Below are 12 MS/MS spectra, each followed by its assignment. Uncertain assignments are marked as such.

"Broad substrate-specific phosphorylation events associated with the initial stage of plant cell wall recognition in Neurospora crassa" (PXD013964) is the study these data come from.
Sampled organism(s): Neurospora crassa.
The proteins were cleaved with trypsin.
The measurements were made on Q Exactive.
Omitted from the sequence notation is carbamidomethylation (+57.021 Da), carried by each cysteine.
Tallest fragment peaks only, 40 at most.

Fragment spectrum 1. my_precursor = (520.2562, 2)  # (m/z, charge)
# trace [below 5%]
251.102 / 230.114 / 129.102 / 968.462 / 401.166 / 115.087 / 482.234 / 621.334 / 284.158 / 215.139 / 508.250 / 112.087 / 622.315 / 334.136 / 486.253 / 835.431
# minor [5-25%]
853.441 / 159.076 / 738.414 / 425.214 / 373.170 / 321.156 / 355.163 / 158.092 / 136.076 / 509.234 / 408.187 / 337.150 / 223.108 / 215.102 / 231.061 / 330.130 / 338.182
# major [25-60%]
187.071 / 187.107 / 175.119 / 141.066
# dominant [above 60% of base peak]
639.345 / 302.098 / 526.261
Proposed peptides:
- ADDVITSYR - high
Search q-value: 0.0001; Order taken from the database: none
Ion assignments: 175.119 (y1+), 338.182 (y2+), 425.214 (y3+), 526.261 (y4+), 639.345 (y5+), 738.414 (y6+), 853.441 (y7+), 968.462 (y8+), 187.071 (b2+), 302.098 (b3+), 401.166 (b4+), 158.092 (y1-NH3+), 321.156 (y2-NH3+), 408.187 (y3-NH3+), 508.250 (y4-H2O+), 509.234 (y4-NH3+), 621.334 (y5-H2O+), 622.315 (y5-NH3+), 835.431 (y7-H2O+), 159.076 (a2+), 373.170 (a4+), 187.107 (DV-CO internal), 215.102 (DV internal), 215.139 (IT internal), 223.108 (SY-CO internal), 231.061 (DD internal), 251.102 (SY internal), 330.130 (DDV internal), 112.087 (imm(R-NH3)), 136.076 (imm(Y))

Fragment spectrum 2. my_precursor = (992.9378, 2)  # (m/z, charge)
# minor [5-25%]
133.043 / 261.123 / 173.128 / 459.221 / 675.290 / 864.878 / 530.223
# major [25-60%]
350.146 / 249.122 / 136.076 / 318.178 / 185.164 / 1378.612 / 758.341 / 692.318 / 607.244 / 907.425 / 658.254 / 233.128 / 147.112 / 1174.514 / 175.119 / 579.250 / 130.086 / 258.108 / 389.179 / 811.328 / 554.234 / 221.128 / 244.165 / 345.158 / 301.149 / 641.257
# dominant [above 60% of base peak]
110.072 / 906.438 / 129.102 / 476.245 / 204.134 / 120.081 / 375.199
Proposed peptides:
- AADPDHGFSTFFSETGNGK - high
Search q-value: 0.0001; Order taken from the database: A1-D3, P4-D5, G7-F8, S9-F12, S13-E14
Ion assignments: 147.112 (y1+), 204.134 (y2+), 318.178 (y3+), 375.199 (y4+), 476.245 (y5+), 692.318 (y7+), 1174.514 (y11+), 1378.612 (y13+), 758.341 (y14++), 258.108 (b3+), 607.244 (b6+), 811.328 (b8+), 129.102 (y1-H2O+), 130.086 (y1-NH3+), 301.149 (y3-NH3+), 459.221 (y5-NH3+), 675.290 (y7-NH3+), 579.250 (y11-NH3++), 221.128 (TF-CO internal), 249.122 (TF internal), 350.146 (PDH internal), 554.234 (PDHGF internal), 110.072 (imm(H)), 120.081 (imm(F))

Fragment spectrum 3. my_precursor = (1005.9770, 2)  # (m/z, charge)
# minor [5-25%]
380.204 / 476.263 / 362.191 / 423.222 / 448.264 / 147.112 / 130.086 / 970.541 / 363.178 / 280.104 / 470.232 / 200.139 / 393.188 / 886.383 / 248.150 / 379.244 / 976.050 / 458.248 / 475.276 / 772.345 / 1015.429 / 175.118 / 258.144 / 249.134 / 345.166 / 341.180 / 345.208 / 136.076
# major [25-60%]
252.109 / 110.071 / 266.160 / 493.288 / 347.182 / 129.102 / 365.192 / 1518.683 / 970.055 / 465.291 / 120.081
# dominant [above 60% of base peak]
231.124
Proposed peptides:
- KHNIPTAAYENFSDFEK - high
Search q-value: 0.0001; Order taken from the database: K1-H2, P5-Y9, F12-D14, F15-E16
Ion assignments: 147.112 (y1+), 423.222 (y3+), 772.345 (y6+), 886.383 (y7+), 1015.429 (y8+), 1518.683 (y13+), 266.160 (b2+), 380.204 (b3+), 493.288 (b4+), 129.102 (y1-H2O+), 130.086 (y1-NH3+), 258.144 (y2-H2O+), 248.150 (b2-H2O+), 249.134 (b2-NH3+), 362.191 (b3-H2O+), 363.178 (b3-NH3+), 475.276 (b4-H2O+), 476.263 (b4-NH3+), 465.291 (a4+), 252.109 (HN internal), 341.180 (PTAA internal), 365.192 (HNI internal), 110.071 (imm(H)), 120.081 (imm(F)), 136.076 (imm(Y))

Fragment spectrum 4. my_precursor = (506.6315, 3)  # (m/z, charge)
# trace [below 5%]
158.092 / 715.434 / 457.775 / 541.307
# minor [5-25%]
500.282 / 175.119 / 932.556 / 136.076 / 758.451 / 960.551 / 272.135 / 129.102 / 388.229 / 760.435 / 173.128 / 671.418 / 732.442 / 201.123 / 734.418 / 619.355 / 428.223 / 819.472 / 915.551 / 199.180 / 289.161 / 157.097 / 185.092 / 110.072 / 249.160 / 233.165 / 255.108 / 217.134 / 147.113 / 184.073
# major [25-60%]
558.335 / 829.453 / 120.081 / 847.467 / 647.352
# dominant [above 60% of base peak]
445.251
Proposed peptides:
- TRLEFLSLIGVNR - high
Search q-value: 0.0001; Order taken from the database: T1-E4
Ion assignments: 175.119 (y1+), 289.161 (y2+), 388.229 (y3+), 445.251 (y4+), 558.335 (y5+), 671.418 (y6+), 758.451 (y7+), 500.282 (b4+), 647.352 (b5+), 760.435 (b6+), 847.467 (b7+), 960.551 (b8+), 158.092 (y1-NH3+), 272.135 (y2-NH3+), 428.223 (y4-NH3+), 541.307 (y5-NH3+), 829.453 (b7-H2O+), 619.355 (a5+), 732.442 (a6+), 819.472 (a7+), 932.556 (a8+), 129.102 (GV-CO internal), 157.097 (GV internal), 173.128 (LS-CO internal), 201.123 (LS internal), 120.081 (imm(F))

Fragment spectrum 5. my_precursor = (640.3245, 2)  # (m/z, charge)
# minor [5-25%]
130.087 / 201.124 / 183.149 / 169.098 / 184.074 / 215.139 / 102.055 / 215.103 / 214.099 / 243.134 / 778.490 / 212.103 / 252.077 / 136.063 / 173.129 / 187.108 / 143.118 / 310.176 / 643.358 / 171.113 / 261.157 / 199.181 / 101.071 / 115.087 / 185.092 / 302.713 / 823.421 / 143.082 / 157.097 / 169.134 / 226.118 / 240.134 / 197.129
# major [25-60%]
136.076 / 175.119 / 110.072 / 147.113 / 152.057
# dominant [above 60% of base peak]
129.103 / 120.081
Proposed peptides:
- VDLEAAIEEYK - fairly high
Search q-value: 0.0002; Order taken from the database: V1-D2, L3-E4, A5-E9
Ion assignments: 147.113 (y1+), 310.176 (y2+), 823.421 (y7+), 215.103 (b2+), 129.103 (y1-H2O+), 130.087 (y1-NH3+), 187.108 (a2+), 102.055 (imm(E)), 136.076 (imm(Y))

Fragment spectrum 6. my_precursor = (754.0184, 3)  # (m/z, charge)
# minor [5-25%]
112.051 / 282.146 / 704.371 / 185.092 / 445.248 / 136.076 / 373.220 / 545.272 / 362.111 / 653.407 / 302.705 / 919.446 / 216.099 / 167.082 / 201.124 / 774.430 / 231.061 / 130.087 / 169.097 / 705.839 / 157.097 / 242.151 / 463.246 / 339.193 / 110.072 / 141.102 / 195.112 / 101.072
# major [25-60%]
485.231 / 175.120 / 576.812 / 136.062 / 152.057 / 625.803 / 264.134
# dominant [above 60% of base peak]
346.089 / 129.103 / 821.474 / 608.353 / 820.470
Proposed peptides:
- TTSSMSISSQPPSPPS[Phospho]PPPAAR - medium
- TTSSMSISSQPPS[Phospho]PPSPPPAAR - very low
Same sequence; the site is what is uncertain.
Ion assignments under the best match: 175.120 (y1+), 608.353 (y6+), 485.231 (y9++), 625.803 (y12++), 339.193 (y7-H3PO4++), 774.430 (y8-H3PO4+), 576.812 (y12-H3PO4++), 185.092 (b2-H2O+), 264.134 (PPS-H2O internal), 282.146 (PPS internal), 362.111 (PPS[Phospho] internal), 101.072 (imm(Q))

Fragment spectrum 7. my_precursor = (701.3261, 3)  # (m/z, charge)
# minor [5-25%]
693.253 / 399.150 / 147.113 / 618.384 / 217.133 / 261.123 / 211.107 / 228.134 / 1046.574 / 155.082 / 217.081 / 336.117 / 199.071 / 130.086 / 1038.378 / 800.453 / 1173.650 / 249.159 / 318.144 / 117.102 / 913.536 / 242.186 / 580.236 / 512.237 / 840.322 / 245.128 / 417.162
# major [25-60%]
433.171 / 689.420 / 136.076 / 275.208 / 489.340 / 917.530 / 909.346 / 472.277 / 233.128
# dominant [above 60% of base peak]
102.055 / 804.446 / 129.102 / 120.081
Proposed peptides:
- FPGYDMESEELDAETLKK - high
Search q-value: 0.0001; Order taken from the database: F1-P2, G3-D5, M6-E7, S8-E9, T15-L16
Ion assignments: 147.113 (y1+), 275.208 (y2+), 489.340 (y4+), 618.384 (y5+), 689.420 (y6+), 804.446 (y7+), 917.530 (y8+), 1046.574 (y9+), 245.128 (b2+), 580.236 (b5+), 840.322 (b7+), 129.102 (y1-H2O+), 130.086 (y1-NH3+), 909.346 (b8-H2O+), 217.133 (a2+), 155.082 (PG internal), 199.071 (ES-H2O internal), 217.081 (ES internal), 242.186 (LK internal), 318.144 (PGY internal), 336.117 (GYD internal), 417.162 (DAET internal), 433.171 (PGYD internal), 472.277 (ETLK internal), 693.253 (PGYDME internal), 102.055 (imm(E)), 120.081 (imm(F)), 136.076 (imm(Y))

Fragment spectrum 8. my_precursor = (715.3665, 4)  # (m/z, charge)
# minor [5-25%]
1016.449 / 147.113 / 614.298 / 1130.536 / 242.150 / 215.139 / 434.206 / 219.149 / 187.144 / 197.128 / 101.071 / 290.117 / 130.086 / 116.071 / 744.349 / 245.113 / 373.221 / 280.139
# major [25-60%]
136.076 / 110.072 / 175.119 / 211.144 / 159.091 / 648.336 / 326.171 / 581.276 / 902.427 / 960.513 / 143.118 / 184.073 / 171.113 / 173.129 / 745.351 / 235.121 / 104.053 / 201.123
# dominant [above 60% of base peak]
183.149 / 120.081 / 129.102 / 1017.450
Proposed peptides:
- LGLATELM[Oxidation]PHFSVAWNDPSKPEAGFK - low
Ion assignments: 147.113 (y1+), 648.336 (y6+), 960.513 (y9+), 171.113 (b2+), 129.102 (y1-H2O+), 130.086 (y1-NH3+), 143.118 (a2+), 242.150 (GLA internal), 104.053 (imm(M)), 110.072 (imm(H)), 120.081 (imm(F)), 159.091 (imm(W))

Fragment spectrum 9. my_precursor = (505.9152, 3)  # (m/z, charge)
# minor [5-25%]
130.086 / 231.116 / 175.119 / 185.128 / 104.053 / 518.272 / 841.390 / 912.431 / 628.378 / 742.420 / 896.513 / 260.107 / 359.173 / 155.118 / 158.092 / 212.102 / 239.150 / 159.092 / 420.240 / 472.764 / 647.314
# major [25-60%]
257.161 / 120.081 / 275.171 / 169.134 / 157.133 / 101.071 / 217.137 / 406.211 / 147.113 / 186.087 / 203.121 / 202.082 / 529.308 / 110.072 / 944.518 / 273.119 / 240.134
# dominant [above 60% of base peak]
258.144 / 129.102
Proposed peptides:
- LASNAFAGHEWGQK - high
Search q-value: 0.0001; Order taken from the database: L1-A2, S3-F6, G8-H9, W11-G12
Ion assignments: 147.113 (y1+), 275.171 (y2+), 518.272 (y4+), 647.314 (y5+), 841.390 (y7+), 912.431 (y8+), 185.128 (b2+), 129.102 (y1-H2O+), 130.086 (y1-NH3+), 257.161 (y2-H2O+), 258.144 (y2-NH3+), 157.133 (a2+), 273.119 (ASN internal), 101.071 (imm(Q)), 110.072 (imm(H)), 120.081 (imm(F)), 159.092 (imm(W))

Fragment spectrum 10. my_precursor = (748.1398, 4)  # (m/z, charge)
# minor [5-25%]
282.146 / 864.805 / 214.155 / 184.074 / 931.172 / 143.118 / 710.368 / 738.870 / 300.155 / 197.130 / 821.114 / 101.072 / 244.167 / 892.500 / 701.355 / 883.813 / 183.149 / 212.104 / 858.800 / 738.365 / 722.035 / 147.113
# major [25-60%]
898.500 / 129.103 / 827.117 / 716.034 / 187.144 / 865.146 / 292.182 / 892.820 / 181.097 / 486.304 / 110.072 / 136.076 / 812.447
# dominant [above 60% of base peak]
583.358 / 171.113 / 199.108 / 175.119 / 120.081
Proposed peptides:
- TPTISLTRPTETSRPVTATSQT[Phospho]PPLTR - very low
- TPTIS[Phospho]LTRPTETSRPVTATSQTPPLTR - very low
- TPTISLTRPTETSRPVTATS[Phospho]QTPPLTR - very low
- TPTISLTRPTETS[Phospho]RPVTATSQTPPLTR - very low
Same sequence; the site is what is uncertain.
Ion assignments under the best match: 175.119 (y1+), 486.304 (y4+), 583.358 (y5+), 292.182 (y5++), 199.108 (b2+), 300.155 (b3+), 181.097 (b2-H2O+), 282.146 (b3-H2O+), 171.113 (a2+), 101.072 (imm(Q))

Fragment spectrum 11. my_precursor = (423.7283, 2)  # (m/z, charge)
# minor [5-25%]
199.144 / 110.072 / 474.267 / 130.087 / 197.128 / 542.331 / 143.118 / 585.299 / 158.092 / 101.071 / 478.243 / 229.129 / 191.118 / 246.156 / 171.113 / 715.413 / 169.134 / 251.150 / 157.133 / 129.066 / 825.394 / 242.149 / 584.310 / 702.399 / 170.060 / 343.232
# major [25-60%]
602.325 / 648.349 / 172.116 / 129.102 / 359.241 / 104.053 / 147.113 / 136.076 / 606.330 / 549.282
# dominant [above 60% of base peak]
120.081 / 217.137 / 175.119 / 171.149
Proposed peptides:
- MIQDIAR - high
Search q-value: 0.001; Order taken from the database: none
Ion assignments: 175.119 (y1+), 246.156 (y2+), 359.241 (y3+), 474.267 (y4+), 602.325 (y5+), 715.413 (y6+), 158.092 (y1-NH3+), 229.129 (y2-NH3+), 584.310 (y5-H2O+), 585.299 (y5-NH3+), 217.137 (a2+), 101.071 (imm(Q)), 104.053 (imm(M))

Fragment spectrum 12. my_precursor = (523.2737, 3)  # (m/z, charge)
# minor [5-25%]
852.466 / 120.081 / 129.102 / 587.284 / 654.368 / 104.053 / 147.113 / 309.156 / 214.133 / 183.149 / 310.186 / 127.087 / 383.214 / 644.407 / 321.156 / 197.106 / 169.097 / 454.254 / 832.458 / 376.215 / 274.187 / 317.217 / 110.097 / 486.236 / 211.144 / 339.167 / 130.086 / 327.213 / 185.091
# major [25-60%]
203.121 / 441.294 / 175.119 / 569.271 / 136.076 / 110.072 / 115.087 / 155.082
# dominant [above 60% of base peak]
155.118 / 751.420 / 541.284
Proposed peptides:
- VMPGPSFTPLSAAHR - high
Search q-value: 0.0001; Order taken from the database: V1-S6, A13-H14
Ion assignments: 175.119 (y1+), 383.214 (y3+), 454.254 (y4+), 541.284 (y5+), 654.368 (y6+), 751.420 (y7+), 376.215 (y7++), 852.466 (y8+), 569.271 (b6+), 203.121 (a2+), 127.087 (PG-CO internal), 155.082 (PG internal), 183.149 (PL-CO internal), 185.091 (PS internal), 211.144 (PL internal), 339.167 (PGPS internal), 486.236 (PGPSF internal), 587.284 (PGPSFT internal), 104.053 (imm(M)), 110.072 (imm(H)), 120.081 (imm(F))